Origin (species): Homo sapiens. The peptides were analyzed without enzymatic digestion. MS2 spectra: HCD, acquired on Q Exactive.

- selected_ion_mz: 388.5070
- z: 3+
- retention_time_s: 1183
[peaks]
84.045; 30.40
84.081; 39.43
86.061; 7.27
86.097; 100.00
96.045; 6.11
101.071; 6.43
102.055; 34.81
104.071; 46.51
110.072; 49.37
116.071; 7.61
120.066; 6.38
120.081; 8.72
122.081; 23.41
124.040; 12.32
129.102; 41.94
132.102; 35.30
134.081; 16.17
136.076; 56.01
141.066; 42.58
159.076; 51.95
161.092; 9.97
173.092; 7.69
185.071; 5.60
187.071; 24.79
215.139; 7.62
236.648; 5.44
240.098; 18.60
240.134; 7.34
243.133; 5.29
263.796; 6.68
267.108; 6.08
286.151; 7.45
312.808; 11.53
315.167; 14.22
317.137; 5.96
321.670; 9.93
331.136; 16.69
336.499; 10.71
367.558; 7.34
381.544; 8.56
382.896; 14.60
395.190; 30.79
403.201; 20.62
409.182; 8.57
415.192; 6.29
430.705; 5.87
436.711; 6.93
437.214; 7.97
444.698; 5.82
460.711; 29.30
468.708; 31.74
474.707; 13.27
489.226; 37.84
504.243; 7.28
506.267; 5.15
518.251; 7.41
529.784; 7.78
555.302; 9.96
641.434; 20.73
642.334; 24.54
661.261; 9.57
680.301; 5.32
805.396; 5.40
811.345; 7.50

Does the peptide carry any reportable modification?
No reportable modification.

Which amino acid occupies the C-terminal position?
Alanine (A)

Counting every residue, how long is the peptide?
Residues: 11.

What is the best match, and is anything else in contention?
{"GEGDYSTRHAA": "near certain"}

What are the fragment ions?
136.076 = imm Y | 159.076 = a2 | 110.072 = imm H | 489.226 = y9^2 | 102.055 = imm E | 84.045 = imm E-H2O | 460.711 = y8^2 | 187.071 = b2 | 642.334 = y6 | 403.201 = y7^2 | 161.092 = y2 | 555.302 = y5 | 321.670 = y6^2 | 805.396 = y7

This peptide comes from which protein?
Prolyl 4-hydroxylase subunit alpha-1 (P4HA1, P13674), residues 492 to 502.

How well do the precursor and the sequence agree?
The calculated m/z comes out at 388.5074, for an error of -1.0 ppm.

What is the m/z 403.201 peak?
Ion y7^2 is the peak at m/z 403.201: the last 7 residues (YSTRHAA), charge 2+.